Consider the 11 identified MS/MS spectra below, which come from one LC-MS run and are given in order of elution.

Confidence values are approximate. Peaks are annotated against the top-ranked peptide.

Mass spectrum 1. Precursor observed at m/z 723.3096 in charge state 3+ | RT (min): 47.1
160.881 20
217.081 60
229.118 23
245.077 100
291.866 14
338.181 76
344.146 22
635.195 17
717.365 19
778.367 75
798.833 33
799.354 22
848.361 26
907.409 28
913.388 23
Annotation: 338.181 y2 +YR; 778.367 y6; 907.409 y7 +E; 798.833 y13^2+; 848.361 y14^2+ +V; 245.077 b2 +DE; 344.146 b3 +V; 217.081 a2; 229.118 internal-EV
Candidate: DEVEVSDDDEKEPEVDYR
Posterior probability: 90%
PTMs: none
Intensity explained: 79%
Cleavages seen: 7 of 17
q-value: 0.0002

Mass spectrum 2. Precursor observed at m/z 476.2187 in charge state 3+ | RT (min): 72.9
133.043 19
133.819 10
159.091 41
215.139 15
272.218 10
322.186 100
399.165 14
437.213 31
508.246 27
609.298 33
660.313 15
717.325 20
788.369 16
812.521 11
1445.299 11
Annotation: 322.186 y2 +FR; 437.213 y3 +D; 508.246 y4 +A; 609.298 y5 +T; 399.165 b3-H2O; 133.043 imm(C(cam)); 159.091 imm(W)
Candidate: WTELAGC[Carbamidomethyl]TADFR
Posterior probability: 90%
PTMs: carbamidomethylation on C7
Intensity explained: 71%
Cleavages seen: 4 of 11
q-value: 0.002

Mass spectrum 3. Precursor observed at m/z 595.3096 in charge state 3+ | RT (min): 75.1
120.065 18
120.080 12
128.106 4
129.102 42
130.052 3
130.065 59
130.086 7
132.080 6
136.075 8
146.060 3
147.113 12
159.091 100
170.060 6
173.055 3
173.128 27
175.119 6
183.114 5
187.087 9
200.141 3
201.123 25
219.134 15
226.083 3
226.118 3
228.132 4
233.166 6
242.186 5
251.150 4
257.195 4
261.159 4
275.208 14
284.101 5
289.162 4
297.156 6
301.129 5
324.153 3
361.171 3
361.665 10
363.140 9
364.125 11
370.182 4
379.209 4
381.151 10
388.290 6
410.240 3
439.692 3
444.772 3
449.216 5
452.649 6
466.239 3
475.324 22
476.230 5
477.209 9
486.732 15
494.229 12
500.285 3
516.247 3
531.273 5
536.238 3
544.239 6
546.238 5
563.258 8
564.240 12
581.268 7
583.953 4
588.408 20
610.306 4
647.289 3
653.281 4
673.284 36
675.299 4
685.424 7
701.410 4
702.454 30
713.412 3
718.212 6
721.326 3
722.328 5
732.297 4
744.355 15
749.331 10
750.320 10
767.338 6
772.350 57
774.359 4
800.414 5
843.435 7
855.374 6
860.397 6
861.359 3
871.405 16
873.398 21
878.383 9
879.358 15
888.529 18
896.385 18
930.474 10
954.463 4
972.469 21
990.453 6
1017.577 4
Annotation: 147.113 y1 +K; 275.208 y2 +K; 388.290 y3 +I; 475.324 y4 +S; 588.408 y5 +L; 702.454 y6 +N; 888.529 y7 +W; 444.772 y7^2+; 1017.577 y8 +E; 381.151 b3 +QDH; 494.229 b4 +L; 581.268 b5 +S; 767.338 b6 +W; 896.385 b7 +E; 129.102 y1-H2O; 130.086 y1-NH3; 257.195 y2-H2O; 685.424 y6-NH3; 500.285 y8-H2O^2+; 226.083 b2-H2O; 363.140 b3-H2O; 364.125 b3-NH3; 476.230 b4-H2O; 477.209 b4-NH3; 563.258 b5-H2O; 564.240 b5-NH3; 749.331 b6-H2O; 750.320 b6-NH3; 878.383 b7-H2O; 879.358 b7-NH3; 439.692 b7-H2O^2+; 466.239 a4; 516.247 internal-LSWE; 159.091 imm(W)
Candidate: QDHLSWEWNLSIKK
Posterior probability: 99%
PTMs: none
Intensity explained: 44%
Cleavages seen: 11 of 13
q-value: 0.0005

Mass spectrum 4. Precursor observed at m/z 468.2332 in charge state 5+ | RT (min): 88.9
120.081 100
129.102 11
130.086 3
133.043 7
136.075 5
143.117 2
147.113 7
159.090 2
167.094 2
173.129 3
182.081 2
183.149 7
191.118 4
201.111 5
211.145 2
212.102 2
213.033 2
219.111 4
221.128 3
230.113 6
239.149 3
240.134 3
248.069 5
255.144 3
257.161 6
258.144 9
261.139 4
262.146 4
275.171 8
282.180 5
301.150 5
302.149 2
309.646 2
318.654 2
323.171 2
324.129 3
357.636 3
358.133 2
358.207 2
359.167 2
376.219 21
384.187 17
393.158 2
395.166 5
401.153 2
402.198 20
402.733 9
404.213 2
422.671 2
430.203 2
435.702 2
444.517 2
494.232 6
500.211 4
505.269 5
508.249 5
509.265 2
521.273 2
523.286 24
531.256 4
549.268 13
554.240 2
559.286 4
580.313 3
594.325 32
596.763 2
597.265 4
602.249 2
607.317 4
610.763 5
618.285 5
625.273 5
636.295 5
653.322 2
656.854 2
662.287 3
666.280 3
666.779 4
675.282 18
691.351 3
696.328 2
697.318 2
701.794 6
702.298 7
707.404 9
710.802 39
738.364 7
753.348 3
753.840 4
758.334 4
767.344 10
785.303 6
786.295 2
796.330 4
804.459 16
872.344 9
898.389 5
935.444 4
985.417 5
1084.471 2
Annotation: 147.113 y1 +K; 275.171 y2 +Q; 376.219 y3 +T; 523.286 y4 +F; 262.146 y4^2+; 594.325 y5 +A; 707.404 y6 +L; 804.459 y7 +P; 402.733 y7^2+; 301.150 b3 +KGD; 402.198 b4 +T; 549.268 b5 +F; 636.295 b6 +S; 318.654 b6^2+; 796.330 b7 +C[Carbamidomethyl]; 610.763 b11^2+; 675.282 b12^2+ +E; 710.802 b13^2+ +A; 767.344 b14^2+ +L; 129.102 y1-H2O; 130.086 y1-NH3; 257.161 y2-H2O; 258.144 y2-NH3; 358.207 y3-H2O; 384.187 b4-H2O; 531.256 b5-H2O; 618.285 b6-H2O; 309.646 b6-H2O^2+; 602.249 b11-NH3^2+; 666.280 b12-H2O^2+; 701.794 b13-H2O^2+; 702.298 b13-NH3^2+; 758.334 b14-H2O^2+; 521.273 a5; 183.149 internal-LP-CO; 191.118 internal-AF-CO; 211.145 internal-LP; 212.102 internal-TQ-H2O; 219.111 internal-AF; 230.113 internal-TQ; 248.069 internal-SC[Carbamidomethyl]; 282.180 internal-ALP; 324.129 internal-GHE; 395.166 internal-GHEA; 120.081 imm(F); 133.043 imm(C(cam)); 666.779 b12-H2O^2+ 13C
Candidate: KGDTFSC[Carbamidomethyl]MVGHEALPLAFTQK
Posterior probability: 99%
PTMs: carbamidomethylation on C7
Intensity explained: 74%
Cleavages seen: 15 of 20
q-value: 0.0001

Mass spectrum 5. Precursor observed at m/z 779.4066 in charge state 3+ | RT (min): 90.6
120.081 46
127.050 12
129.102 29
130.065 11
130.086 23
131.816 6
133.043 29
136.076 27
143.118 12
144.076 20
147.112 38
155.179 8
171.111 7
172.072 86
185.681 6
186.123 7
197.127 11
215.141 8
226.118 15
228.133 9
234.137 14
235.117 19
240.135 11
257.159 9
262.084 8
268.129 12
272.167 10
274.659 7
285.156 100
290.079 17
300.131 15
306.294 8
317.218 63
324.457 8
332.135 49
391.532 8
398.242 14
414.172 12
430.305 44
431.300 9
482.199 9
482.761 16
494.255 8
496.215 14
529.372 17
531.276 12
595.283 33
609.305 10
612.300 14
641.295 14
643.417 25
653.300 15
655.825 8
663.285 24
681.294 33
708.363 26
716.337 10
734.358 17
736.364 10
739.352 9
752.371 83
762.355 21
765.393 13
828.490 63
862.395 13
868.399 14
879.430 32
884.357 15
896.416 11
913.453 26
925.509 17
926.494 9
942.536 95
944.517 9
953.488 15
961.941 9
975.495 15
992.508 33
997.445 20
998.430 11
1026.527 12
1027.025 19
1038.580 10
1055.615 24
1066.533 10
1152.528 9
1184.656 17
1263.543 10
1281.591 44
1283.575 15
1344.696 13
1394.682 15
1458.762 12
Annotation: 147.112 y1 +K; 317.218 y3 +GL; 430.305 y4 +I; 529.372 y5 +V; 643.417 y6 +N; 828.490 y8 +GQ; 942.536 y9 +N; 1055.615 y10 +I; 1184.656 y11 +E; 1344.696 y12 +C[Carbamidomethyl]; 1026.527 y18^2+; 172.072 b2 +NG; 285.156 b3 +L; 398.242 b4 +L; 765.393 b7 +TEH; 879.430 b8 +N; 992.508 b9 +I; 1152.528 b10 +C[Carbamidomethyl]; 1281.591 b11 +E; 641.295 b11^2+; 1394.682 b12 +I; 129.102 y1-H2O; 130.086 y1-NH3; 925.509 y9-NH3; 1038.580 y10-NH3; 268.129 b3-NH3; 862.395 b8-NH3; 975.495 b9-NH3; 144.076 a2; 257.159 a3; 143.118 internal-GL-CO; 171.111 internal-GL; 197.127 internal-LT-H2O; 215.141 internal-LT; 228.133 internal-NI; 262.084 internal-C[Carbamidomethyl]E-CO; 290.079 internal-C[Carbamidomethyl]E; 300.131 internal-NGQ; 414.172 internal-NGQN; 482.199 internal-TEHN; 133.043 imm(C(cam)); 1027.025 y18^2+ 13C
Candidate: NGLLTEHNIC[Carbamidomethyl]EINGQNVIGLK
Posterior probability: 99%
PTMs: carbamidomethylation on C10
Intensity explained: 56%
Cleavages seen: 15 of 20
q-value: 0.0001

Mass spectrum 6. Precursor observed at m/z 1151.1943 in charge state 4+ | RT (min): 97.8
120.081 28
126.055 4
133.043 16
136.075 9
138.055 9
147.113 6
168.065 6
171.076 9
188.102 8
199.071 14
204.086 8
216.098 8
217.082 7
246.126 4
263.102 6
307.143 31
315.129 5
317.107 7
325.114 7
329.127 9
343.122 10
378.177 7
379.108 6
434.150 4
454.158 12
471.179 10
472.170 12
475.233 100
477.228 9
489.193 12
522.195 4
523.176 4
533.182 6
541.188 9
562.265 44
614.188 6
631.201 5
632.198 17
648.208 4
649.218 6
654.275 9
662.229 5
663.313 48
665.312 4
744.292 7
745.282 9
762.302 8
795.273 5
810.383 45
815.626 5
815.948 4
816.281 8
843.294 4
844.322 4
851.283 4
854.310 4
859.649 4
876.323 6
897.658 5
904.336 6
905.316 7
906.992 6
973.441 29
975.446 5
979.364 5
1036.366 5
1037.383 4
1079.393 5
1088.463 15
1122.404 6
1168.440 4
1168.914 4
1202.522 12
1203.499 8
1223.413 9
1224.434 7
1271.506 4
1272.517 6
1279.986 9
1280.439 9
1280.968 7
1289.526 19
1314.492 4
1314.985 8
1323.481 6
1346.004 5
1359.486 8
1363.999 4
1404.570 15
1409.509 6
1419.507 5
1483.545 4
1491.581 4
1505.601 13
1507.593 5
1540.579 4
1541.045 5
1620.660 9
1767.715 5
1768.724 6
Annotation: 147.113 y1 +K; 307.143 y2 +C[Carbamidomethyl]; 378.177 y3 +A; 475.233 y4 +P; 562.265 y5 +S; 663.313 y6 +T; 810.383 y7 +F; 973.441 y8 +Y; 1088.463 y9 +D; 1202.522 y10 +N; 1289.526 y11 +S; 1404.570 y12 +D; 1505.601 y13 +T; 1620.660 y14 +D; 1767.715 y15 +F; 216.098 b2 +QS; 489.193 b5 +GSE; 649.218 b6 +C[Carbamidomethyl]; 762.302 b7 +I; 1491.581 b25^2+; 1272.517 y11-NH3; 199.071 b2-NH3; 343.122 b4-NH3; 471.179 b5-H2O; 472.170 b5-NH3; 632.198 b6-NH3; 744.292 b7-H2O; 745.282 b7-NH3; 904.336 b8-H2O; 905.316 b8-NH3; 1036.366 b9-NH3; 1122.404 b10-H2O; 1223.413 b21-NH3^2+; 1359.486 b23-H2O^2+; 1409.509 b24-NH3^2+; 1540.579 b26-NH3^2+; 188.102 a2; 217.082 internal-SE; 263.102 internal-FD; 317.107 internal-DSN; 329.127 internal-PAC[Carbamidomethyl]; 379.108 internal-C[Carbamidomethyl]MS; 434.150 internal-C[Carbamidomethyl]IC[Carbamidomethyl]; 631.201 internal-PEEDC[Carbamidomethyl]; 120.081 imm(F); 133.043 imm(C(cam)); 136.075 imm(Y); 1768.724 y15 13C
Candidate: QSGSEC[Carbamidomethyl]IC[Carbamidomethyl]MSPEEDC[Carbamidomethyl]SHHSEDLC[Carbamidomethyl]VFDTDSNDYFTSPAC[Carbamidomethyl]K
Posterior probability: 99%
PTMs: carbamidomethylation on C6, carbamidomethylation on C8, carbamidomethylation on C15, carbamidomethylation on C23 and carbamidomethylation on C38
Intensity explained: 69%
Cleavages seen: 19 of 38
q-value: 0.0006

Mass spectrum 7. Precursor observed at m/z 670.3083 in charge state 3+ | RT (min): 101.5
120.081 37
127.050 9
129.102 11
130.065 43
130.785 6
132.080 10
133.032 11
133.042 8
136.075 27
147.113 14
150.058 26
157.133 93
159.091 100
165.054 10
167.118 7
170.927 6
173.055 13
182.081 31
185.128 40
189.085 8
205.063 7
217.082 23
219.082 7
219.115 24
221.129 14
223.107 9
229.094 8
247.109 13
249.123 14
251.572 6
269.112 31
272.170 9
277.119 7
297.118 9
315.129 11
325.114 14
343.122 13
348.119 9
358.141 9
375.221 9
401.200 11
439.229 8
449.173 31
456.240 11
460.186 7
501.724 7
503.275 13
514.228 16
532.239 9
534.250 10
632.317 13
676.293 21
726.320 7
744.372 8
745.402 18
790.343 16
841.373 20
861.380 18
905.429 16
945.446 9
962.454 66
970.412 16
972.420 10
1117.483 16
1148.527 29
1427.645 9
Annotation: 147.113 y1 +K; 375.221 y3 +VE; 503.275 y4 +Q; 632.317 y5 +E; 745.402 y6 +L; 905.429 y7 +C[Carbamidomethyl]; 962.454 y8 +G; 1148.527 y9 +W; 247.109 b2 +M[Oxidation]V; 449.173 b4 +SD; 676.293 b6 +IN; 790.343 b7 +N; 861.380 b8 +A; 129.102 y1-H2O; 130.065 y2-NH3^2+; 945.446 y8-NH3; 229.094 b2-H2O; 219.115 a2; 460.186 internal-GC[Carbamidomethyl]LE; 133.042 imm(C(cam)); 159.091 imm(W)
Candidate: M[Oxidation]VSDINNAWGC[Carbamidomethyl]LEQVEK
Posterior probability: 99%
PTMs: oxidation on M1 and carbamidomethylation on C11
Intensity explained: 42%
Cleavages seen: 12 of 16
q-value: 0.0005

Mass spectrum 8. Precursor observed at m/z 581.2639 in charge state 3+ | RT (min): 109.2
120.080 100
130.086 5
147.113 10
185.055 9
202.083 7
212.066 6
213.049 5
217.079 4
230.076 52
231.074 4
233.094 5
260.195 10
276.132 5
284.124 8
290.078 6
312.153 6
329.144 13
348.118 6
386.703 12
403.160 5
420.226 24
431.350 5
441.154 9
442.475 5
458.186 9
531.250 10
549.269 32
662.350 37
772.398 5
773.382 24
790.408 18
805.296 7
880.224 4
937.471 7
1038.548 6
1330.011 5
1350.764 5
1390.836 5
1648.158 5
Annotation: 147.113 y1 +K; 260.195 y2 +L; 420.226 y3 +C[Carbamidomethyl]; 549.269 y4 +E; 662.350 y5 +I; 790.408 y6 +Q; 937.471 y7 +F; 230.076 b2 +DN; 329.144 b3 +V; 458.186 b4 +E; 805.296 b7 +MDT; 130.086 y1-NH3; 531.250 y4-H2O; 772.398 y6-H2O; 773.382 y6-NH3; 386.703 y6-H2O^2+; 212.066 b2-H2O; 213.049 b2-NH3; 441.154 b4-NH3; 202.083 a2; 217.079 internal-DT; 276.132 internal-FQ; 290.078 internal-EC[Carbamidomethyl]; 403.160 internal-IEC[Carbamidomethyl]; 120.080 imm(F)
Candidate: DNVEMDTFQIEC[Carbamidomethyl]LK
Posterior probability: 99%
PTMs: carbamidomethylation on C12
Intensity explained: 84%
Cleavages seen: 10 of 13
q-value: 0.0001

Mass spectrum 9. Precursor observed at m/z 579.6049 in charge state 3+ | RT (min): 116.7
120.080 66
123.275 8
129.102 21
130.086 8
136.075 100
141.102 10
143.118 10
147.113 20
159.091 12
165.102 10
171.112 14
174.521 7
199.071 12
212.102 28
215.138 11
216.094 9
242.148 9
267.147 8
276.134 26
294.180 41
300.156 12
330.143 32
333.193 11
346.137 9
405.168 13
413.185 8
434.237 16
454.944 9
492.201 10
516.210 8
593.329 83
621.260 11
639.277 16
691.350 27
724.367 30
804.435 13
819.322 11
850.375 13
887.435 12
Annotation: 147.113 y1 +K; 294.180 y2 +F; 593.329 y5 +GLE; 724.367 y6 +M; 887.435 y7 +Y; 276.134 b2 +FQ; 639.277 b5 +EFS; 850.375 b7 +PN; 129.102 y1-H2O; 130.086 y1-NH3; 621.260 b5-H2O; 143.118 internal-GL-CO; 171.112 internal-GL; 212.102 internal-PN; 300.156 internal-GLE; 120.080 imm(F); 136.075 imm(Y)
Candidate: FQEFSPNYMGLEFK
Posterior probability: 99%
PTMs: none
Intensity explained: 66%
Cleavages seen: 7 of 13
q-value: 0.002

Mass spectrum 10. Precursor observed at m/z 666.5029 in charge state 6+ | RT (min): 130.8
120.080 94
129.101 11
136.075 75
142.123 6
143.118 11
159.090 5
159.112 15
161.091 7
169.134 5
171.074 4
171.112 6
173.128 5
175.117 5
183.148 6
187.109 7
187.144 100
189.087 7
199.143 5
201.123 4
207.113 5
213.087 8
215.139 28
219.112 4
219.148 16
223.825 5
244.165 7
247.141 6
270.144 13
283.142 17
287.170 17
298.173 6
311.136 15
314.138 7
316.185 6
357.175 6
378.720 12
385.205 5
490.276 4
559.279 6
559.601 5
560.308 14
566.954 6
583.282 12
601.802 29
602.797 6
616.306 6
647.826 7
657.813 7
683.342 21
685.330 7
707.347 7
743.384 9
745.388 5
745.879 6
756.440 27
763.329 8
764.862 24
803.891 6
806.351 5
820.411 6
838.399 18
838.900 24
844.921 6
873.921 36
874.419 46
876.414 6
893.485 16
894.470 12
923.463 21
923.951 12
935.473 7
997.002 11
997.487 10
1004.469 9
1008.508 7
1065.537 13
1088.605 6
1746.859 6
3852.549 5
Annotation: 175.117 y1 +R; 560.308 y5; 756.440 y7 +PV; 378.720 y7^2+; 893.485 y8 +H; 1008.508 y9 +D; 1065.537 y10 +G; 601.802 y11^2+ +H; 683.342 y12^2+ +Y; 764.862 y13^2+ +Y; 838.399 y14^2+ +F; 559.279 y14^3+; 1746.859 y15 +A; 873.921 y15^2+; 923.463 y16^2+ +V; 997.002 y17^2+ +F; 215.139 b2 +TL; 316.185 b3 +T; 298.173 b3-H2O; 385.205 b4-H2O; 745.388 b14-H2O^2+; 187.144 a2; 143.118 internal-VA-CO; 161.091 internal-TS-CO; 171.074 internal-TS-H2O; 171.112 internal-VA; 173.128 internal-SL-CO; 189.087 internal-TS; 201.123 internal-SL; 219.112 internal-AF; 219.148 internal-VF-CO; 247.141 internal-VF; 283.142 internal-FY-CO; 311.136 internal-FY; 120.080 imm(F); 136.075 imm(Y); 838.900 y14^2+ 13C; 874.419 y15^2+ 13C
Candidate: TLTSVSVFVDHHLAPSFYFVAFYYHGDHPVANSLR
Posterior probability: 90%
PTMs: none
Intensity explained: 71%
Cleavages seen: 15 of 34
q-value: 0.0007

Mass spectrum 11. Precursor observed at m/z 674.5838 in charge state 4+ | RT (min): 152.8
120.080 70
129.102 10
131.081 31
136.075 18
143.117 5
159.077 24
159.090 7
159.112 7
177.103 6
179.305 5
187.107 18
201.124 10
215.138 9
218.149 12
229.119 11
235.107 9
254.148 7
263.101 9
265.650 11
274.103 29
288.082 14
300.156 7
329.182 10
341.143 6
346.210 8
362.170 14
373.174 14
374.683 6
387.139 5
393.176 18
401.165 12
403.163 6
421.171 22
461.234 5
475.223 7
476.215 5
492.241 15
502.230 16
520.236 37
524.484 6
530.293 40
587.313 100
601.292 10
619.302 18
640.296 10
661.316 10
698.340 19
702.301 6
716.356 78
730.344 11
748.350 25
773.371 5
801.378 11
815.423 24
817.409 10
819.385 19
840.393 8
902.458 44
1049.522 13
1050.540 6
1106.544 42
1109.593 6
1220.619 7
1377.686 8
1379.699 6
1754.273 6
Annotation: 218.149 y2 +AK; 346.210 y3 +Q; 530.293 y5 +PS; 265.650 y5^2+; 587.313 y6 +G; 716.356 y7 +E; 815.423 y8 +V; 902.458 y9 +S; 1049.522 y10 +F; 1106.544 y11 +G; 1377.686 y14 +GTL; 159.077 b2 +SA; 274.103 b3 +D; 421.171 b4 +F; 520.236 b5 +V; 619.302 b6 +V; 748.350 b7 +E; 819.385 b8 +A; 129.102 y1-H2O; 201.124 y2-NH3; 329.182 y3-NH3; 698.340 y7-H2O; 403.163 b4-H2O; 502.230 b5-H2O; 601.292 b6-H2O; 730.344 b7-H2O; 801.378 b8-H2O; 131.081 a2; 393.176 a4; 492.241 a5; 159.112 internal-SV-CO; 187.107 internal-SV; 215.138 internal-TL; 229.119 internal-VE; 235.107 internal-FS; 263.101 internal-DF; 288.082 internal-GDD; 300.156 internal-VEA; 362.170 internal-DFV; 373.174 internal-DVGT; 401.165 internal-IGDD; 120.080 imm(F)
Candidate: SADFVVEAIGDDVGTLGFSVEGPSQAK
Posterior probability: 99%
PTMs: none
Intensity explained: 85%
Cleavages seen: 17 of 26
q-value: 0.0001

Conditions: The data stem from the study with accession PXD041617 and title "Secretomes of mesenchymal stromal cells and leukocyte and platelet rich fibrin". The sample derives from Homo sapiens. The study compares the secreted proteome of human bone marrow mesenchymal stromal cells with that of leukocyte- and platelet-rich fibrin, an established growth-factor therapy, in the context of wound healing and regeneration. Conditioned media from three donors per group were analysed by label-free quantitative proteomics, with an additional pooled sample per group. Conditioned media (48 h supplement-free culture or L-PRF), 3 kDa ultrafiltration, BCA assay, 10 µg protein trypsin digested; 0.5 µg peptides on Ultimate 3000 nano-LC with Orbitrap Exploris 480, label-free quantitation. The proteins underwent trypsin digestion. MS2 fragmentation method: HCD.